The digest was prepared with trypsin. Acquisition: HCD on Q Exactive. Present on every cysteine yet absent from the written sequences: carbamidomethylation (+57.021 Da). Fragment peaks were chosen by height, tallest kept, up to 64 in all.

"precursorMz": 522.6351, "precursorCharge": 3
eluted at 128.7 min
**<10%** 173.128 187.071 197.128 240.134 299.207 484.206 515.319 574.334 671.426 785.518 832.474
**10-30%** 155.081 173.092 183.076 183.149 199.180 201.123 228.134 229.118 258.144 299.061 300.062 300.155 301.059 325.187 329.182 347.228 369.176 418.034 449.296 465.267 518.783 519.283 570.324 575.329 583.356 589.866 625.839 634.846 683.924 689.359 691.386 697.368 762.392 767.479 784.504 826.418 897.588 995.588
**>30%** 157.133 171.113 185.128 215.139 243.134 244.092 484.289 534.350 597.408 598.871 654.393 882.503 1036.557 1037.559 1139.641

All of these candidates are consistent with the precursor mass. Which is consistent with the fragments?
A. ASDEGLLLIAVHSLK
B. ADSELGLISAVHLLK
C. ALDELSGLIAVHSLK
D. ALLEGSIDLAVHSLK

Final answer: D, ALLEGSIDLAVHSLK. How many b and y ions match? 5 for A, 2 for B, 8 for C and 12 for D.

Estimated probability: 0.99
Marked peaks: a2 (157.133) | b2 (185.128) | int GSI-H2O (240.134) | int GSI (258.144) | int LEG (300.155) | y3 (347.228) | y4 (484.289) | y11²⁺ (570.324) | y5 (583.356) | y12-H2O²⁺ (625.839) | y12²⁺ (634.846) | y6 (654.393) | y13²⁺ (691.386) | y7 (767.479) | y8 (882.503) | y9 (995.588) | y11 (1139.641)
Likely co-fragmented peptide: GLGADLPLHDWLQK, charge 3, m/z 521.62; its peaks: b2 (171.113) | b3 (228.134) | y4 (574.334) | y5 (689.359) | y6 (826.418) | y8 (1036.557)